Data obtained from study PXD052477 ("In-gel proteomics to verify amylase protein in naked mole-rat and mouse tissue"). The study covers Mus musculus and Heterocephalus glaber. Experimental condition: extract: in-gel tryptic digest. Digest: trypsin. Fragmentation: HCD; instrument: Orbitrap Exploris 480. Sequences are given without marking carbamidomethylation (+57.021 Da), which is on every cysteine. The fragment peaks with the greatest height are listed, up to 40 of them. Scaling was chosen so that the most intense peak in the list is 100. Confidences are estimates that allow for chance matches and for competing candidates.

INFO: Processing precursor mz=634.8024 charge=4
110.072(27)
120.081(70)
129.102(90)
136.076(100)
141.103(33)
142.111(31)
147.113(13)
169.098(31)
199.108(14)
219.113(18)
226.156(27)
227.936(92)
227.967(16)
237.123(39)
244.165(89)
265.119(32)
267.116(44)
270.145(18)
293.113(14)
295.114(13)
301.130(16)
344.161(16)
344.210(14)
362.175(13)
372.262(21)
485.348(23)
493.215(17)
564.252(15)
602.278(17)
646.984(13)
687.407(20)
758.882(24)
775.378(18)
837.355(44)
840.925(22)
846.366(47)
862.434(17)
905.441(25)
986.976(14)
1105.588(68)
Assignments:
H immonium: 110.072
F immonium: 120.081
y1-H2O: 129.102
Y immonium: 136.076
a2: 141.103
y1: 147.113
b2: 169.098
internal PT: 199.108
y2-H2O: 226.156
internal TY-CO: 237.123
y2: 244.165
internal TY: 265.119
internal YM-CO: 267.116
b3: 270.145
internal YE: 293.113
internal YM: 295.114
internal YH: 301.130
internal PTY-H2O: 344.161
y6(2+): 344.210
internal PTY: 362.175
y3: 372.262
y4: 485.348
internal PTYM: 493.215
b5: 564.252
y6: 687.407
y13-NH3(2+): 758.882
y14(2+): 840.925
y15(2+): 905.441
y16(2+): 986.976
y10: 1105.588
Suggested sequence: APTYMYEFQYHPSFSSDLKPK
Reliability: 99%
Mods: none
Elemental formula: C119H166N26O34S
Calculated monoisotopic mass: 2535.1780 Da
Share of listed intensity explained: 75%
Bonds covered: 11 of 20
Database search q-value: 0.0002